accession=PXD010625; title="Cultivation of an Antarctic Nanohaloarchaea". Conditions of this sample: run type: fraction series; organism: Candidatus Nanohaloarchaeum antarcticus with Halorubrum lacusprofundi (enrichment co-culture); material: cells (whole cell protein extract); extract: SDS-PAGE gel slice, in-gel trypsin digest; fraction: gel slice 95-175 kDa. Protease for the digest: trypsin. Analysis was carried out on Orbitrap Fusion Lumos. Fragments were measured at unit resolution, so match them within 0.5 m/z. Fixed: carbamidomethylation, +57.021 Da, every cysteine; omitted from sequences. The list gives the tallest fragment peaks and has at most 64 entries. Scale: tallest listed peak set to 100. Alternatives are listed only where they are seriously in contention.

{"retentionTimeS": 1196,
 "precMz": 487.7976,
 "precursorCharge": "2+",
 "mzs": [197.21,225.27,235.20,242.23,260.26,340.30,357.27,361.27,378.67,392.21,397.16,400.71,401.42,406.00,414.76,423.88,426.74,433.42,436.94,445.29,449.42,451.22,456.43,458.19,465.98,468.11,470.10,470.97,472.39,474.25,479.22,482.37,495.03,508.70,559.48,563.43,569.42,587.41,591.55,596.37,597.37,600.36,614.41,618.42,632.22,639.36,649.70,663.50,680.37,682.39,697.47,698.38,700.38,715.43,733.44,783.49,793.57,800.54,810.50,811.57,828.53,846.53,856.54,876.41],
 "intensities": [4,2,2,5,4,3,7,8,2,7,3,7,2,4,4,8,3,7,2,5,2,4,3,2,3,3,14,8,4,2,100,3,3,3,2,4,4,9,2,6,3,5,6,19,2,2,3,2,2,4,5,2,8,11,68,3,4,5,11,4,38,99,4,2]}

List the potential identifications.
KLDKETLK
Posterior probability: 0.99

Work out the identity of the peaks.
225.27 → b2-NH3
260.26 → y2
340.30 → b3-NH3
357.27 → b3
361.27 → y3
423.88 → y7^2
472.39 → y4-H2O
479.22 → precursor-H2O^2
596.37 → b5-H2O
614.41 → b5
618.42 → y5
697.47 → b6-H2O
715.43 → b6
733.44 → y6
800.54 → a7
810.50 → b7-H2O
828.53 → b7
846.53 → y7

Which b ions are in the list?
b3, b5, b6 and b7.

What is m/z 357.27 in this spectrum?
The m/z 357.27 peak is b3, meaning the first 3 residues (KLD), charge 1+.